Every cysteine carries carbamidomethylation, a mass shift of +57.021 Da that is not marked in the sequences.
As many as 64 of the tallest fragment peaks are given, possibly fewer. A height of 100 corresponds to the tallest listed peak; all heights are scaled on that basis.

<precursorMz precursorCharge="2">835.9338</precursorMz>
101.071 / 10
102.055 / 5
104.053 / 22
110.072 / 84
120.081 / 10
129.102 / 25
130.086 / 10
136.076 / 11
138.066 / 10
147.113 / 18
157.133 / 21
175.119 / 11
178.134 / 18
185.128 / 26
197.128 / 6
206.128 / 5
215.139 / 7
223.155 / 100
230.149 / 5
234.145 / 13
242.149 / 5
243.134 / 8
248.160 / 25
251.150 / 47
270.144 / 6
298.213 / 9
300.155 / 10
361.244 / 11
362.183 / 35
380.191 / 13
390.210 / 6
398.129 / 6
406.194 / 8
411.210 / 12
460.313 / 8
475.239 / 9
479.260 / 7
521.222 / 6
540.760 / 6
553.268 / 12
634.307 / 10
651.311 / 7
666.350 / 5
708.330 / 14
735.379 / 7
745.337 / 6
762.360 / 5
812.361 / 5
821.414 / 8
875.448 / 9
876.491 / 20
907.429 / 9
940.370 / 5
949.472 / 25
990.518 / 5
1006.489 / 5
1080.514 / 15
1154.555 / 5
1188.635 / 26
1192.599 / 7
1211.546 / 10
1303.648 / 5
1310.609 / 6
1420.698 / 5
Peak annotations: 147.113: y1 +K | 248.160: y2 +T | 361.244: y3 +I | 460.313: y4 +V | 1192.599: y11 | 251.150: b2 +HI | 380.191: b3 +E | 479.260: b4 +V | 651.311: b6 +GD | 708.330: b7 +G | 821.414: b8 +L | 411.210: b8 2+ | 949.472: b9 +Q | 475.239: b9 2+ | 1080.514: b10 +M | 540.760: b10 2+ | 1211.546: b11 +M | 1310.609: b12 +V | 129.102: y1-H2O | 130.086: y1-NH3 | 230.149: y2-H2O | 362.183: b3-H2O | 223.155: a2 | 197.128: internal IT-H2O | 215.139: internal IT | 242.149: internal LQ | 243.134: internal IE | 101.071: immonium Q | 102.055: immonium E | 104.053: immonium M | 110.072: immonium H
Interpretation: HIEVGDGLQMMVITK
Match confidence: very strong
Modifications: none
Precursor mass error: -0.1 ppm
Intensity explained: 64%
Species: Neurospora crassa
Observed mass: 1669.853 Da

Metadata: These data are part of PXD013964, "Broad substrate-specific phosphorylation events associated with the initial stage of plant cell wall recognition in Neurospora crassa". Organism of origin: Neurospora crassa. Conditions of this sample: strain: FGSC 2489; genotype: wild type; medium: Vogel's salts, pre-grown on 2% sucrose; treatment: glucomannodextrins; dose: 2 mM; time: 2 minute. Protease for the digest: trypsin. Which instrument? Q Exactive.